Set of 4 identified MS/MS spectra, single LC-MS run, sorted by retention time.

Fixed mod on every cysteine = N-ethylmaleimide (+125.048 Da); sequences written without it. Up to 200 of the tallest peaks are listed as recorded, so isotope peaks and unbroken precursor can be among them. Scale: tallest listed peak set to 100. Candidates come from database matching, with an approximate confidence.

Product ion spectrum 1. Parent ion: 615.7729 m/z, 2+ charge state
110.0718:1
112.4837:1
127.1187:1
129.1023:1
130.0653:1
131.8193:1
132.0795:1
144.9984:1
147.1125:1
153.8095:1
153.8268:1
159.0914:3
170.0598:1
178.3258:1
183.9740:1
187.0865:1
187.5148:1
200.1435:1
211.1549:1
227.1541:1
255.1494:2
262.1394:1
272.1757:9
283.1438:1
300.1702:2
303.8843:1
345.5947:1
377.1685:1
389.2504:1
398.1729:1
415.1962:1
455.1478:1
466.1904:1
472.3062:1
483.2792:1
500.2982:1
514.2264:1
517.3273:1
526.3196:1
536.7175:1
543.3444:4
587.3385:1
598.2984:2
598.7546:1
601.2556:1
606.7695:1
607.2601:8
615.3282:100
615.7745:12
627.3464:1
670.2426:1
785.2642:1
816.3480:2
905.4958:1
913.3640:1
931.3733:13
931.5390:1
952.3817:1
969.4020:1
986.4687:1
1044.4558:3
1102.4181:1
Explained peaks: 147.1125: y1 +K, 262.1394: y2 +D, 377.1685: y3 +D, 514.2264: y4 +H, 601.2556: y5 +S, 816.3480: y7 +SQ, 931.3733: y8 +D, 466.1904: y8(2+), 1044.4558: y9 +I, 300.1702: b2 +WI, 415.1962: b3 +D, 969.4020: b8, 129.1023: y1-H2O, 913.3640: y8-H2O, 952.3817: b8-NH3, 272.1757: a2, 606.7695: p-H2O(2+), 607.2601: p-NH3(2+), 615.7745: p(2+), 455.1478: internal-SHDD, 110.0718: Imm-H, 159.0914: Imm-W
Best candidate: WIDSQSHDDK (0.99)
Precursor neutral mass: 1229.531 Da

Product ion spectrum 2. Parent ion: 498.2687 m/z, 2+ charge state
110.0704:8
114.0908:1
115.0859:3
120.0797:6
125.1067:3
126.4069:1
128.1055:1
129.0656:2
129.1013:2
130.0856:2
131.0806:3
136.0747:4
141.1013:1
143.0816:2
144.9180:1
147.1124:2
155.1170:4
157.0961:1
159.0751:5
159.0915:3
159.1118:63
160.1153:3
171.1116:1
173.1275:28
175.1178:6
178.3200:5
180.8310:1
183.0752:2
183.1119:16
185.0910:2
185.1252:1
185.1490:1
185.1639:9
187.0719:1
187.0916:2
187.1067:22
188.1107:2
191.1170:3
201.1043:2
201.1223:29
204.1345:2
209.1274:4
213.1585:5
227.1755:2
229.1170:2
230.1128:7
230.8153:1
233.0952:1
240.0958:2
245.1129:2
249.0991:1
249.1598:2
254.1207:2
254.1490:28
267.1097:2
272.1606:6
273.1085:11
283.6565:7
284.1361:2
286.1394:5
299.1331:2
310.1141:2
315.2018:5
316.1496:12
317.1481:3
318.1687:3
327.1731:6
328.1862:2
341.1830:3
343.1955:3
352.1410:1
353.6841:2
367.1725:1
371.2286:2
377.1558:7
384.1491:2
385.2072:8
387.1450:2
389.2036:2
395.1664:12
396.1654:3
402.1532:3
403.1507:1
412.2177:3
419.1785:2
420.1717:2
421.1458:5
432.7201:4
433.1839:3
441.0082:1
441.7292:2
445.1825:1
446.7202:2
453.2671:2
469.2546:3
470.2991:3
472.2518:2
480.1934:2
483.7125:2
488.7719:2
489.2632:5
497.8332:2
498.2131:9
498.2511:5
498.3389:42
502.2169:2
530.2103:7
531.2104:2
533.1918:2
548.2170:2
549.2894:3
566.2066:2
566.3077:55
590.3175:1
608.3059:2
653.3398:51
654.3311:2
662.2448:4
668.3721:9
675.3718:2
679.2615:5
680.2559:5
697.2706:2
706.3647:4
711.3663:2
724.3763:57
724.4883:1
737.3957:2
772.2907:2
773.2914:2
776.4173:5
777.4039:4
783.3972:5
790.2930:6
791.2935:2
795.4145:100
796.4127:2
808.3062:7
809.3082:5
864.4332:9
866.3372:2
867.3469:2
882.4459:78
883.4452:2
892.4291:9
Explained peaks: 175.1178: y1 +R, 469.2546: y3 +FF, 566.3077: y4 +P, 283.6565: y4(2+), 653.3398: y5 +S, 327.1731: y5(2+), 724.3763: y6 +A, 795.4145: y7 +A, 882.4459: y8 +S, 441.7292: y8(2+), 201.1223: b2 +LS, 272.1606: b3 +A, 343.1955: b4 +A, 318.1687: y5-H2O(2+), 706.3647: y6-H2O, 353.6841: y6-H2O(2+), 777.4039: y7-H2O, 389.2036: y7-H2O(2+), 864.4332: y8-H2O, 432.7201: y8-H2O(2+), 183.1119: b2-H2O, 254.1490: b3-H2O, 412.2177: b5-H2O, 173.1275: a2, 315.2018: a4, 489.2632: p-H2O(2+), 115.0859: internal-AA-CO, 131.0806: internal-SA-CO, 143.0816: internal-AA, 157.0961: internal-SP-CO, 159.0751: internal-SA, 185.0910: internal-SP, 230.1128: internal-SAA, 120.0797: Imm-F, 796.4127: y7 M+1, 883.4452: y8 M+1
Best candidate: LSAASPFFR (0.99)
Source protein: Alpha/Beta hydrolase fold (FGENESH: predicted gene_1.489, A0A0K3C726) | Precursor neutral mass: 994.523 Da

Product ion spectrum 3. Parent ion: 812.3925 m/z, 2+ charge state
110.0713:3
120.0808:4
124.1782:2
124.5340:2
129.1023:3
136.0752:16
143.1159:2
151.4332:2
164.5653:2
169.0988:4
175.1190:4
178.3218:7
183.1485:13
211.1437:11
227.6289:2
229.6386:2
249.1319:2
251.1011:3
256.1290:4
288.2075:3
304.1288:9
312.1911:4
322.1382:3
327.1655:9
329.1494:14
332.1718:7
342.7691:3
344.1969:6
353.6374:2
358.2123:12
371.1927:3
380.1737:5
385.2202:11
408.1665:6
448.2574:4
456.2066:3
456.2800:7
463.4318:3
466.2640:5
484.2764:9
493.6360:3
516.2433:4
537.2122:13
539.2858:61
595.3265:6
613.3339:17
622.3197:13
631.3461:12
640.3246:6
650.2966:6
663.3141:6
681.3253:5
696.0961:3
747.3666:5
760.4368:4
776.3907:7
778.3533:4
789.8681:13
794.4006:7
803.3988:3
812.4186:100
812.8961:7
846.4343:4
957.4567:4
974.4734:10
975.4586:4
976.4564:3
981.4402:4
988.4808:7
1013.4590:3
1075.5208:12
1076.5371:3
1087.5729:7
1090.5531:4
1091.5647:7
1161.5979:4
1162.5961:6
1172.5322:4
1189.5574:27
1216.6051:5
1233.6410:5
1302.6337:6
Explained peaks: 175.1190: y1 +R, 760.4368: y7, 988.4808: y8 +C, 1075.5208: y9 +S, 1189.5574: y10 +N, 1302.6337: y11 +I, 322.1382: b3 +ASY, 358.2123: y3-NH3, 1172.5322: y10-NH3, 304.1288: b3-H2O, 803.3988: p-H2O(2+), 136.0752: Imm-Y
Best candidate: ASYINSCTGLNLSR (0.90)
Precursor neutral mass: 1622.770 Da

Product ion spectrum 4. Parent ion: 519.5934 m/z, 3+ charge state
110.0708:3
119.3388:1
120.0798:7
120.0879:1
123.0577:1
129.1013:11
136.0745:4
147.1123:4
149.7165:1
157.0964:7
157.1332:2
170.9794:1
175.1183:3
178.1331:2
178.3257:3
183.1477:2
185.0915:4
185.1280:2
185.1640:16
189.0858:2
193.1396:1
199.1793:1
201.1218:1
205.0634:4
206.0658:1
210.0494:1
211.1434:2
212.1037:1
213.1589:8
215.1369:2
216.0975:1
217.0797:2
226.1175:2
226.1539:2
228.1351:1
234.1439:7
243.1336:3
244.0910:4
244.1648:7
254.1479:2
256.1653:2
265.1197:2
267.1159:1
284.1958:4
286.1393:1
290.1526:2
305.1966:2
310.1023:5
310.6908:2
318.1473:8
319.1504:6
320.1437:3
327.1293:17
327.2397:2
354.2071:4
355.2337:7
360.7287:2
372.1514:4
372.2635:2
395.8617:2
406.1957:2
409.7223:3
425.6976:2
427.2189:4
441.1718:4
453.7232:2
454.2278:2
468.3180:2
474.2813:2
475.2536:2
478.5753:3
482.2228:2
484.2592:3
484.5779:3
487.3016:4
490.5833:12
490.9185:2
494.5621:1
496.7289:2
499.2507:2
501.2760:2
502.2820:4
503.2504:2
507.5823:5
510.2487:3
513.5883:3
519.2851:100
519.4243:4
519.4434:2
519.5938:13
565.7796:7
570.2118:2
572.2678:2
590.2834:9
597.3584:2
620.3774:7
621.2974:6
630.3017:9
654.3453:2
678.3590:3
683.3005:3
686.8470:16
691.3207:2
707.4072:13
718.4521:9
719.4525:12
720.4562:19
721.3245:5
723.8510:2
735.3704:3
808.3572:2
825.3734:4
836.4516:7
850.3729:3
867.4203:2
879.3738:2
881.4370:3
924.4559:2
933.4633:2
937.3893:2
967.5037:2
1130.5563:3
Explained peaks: 147.1123: y1 +K, 244.1648: y2 +P, 372.2635: y3 +K, 620.3774: y5 +TF, 310.6908: y5(2+), 707.4072: y6 +S, 354.2071: y6(2+), 836.4516: y7 +E, 967.5037: y8 +M, 484.2592: y8(2+), 1130.5563: y9 +Y, 565.7796: y9(2+), 630.3017: y10(2+) +E, 686.8470: y11(2+) +L, 735.3704: y12(2+) +P, 490.5833: y12(3+), 185.0915: b2 +SP, 427.2189: b4 +LE, 590.2834: b5 +Y, 721.3245: b6 +M, 850.3729: b7 +E, 937.3893: b8 +S, 129.1013: y1-H2O, 226.1539: y2-H2O, 355.2337: y3-NH3, 409.7223: y7-H2O(2+), 475.2536: y8-H2O(2+), 621.2974: y10-H2O(2+), 572.2678: b5-H2O, 157.0964: a2, 513.5883: p-H2O(3+), 519.5938: p(3+), 406.1957: internal-LEY, 503.2504: internal-PLEY, 120.0798: Imm-F, 136.0745: Imm-Y, 490.9185: y12(3+) M+1
Best candidate: SPLEYMESTFKPK (0.99)
Precursor neutral mass: 1555.758 Da

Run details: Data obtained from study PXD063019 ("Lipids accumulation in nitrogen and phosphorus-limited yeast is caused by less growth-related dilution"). Organisms in this study: Yarrowia lipolytica and Rhodotorula toruloides. The sample: strain: IFO0880; material: cells; method: label-free data-dependent acquisition, Orbitrap Fusion Lumos. Protease used: trypsin. Peptides were fragmented with HCD.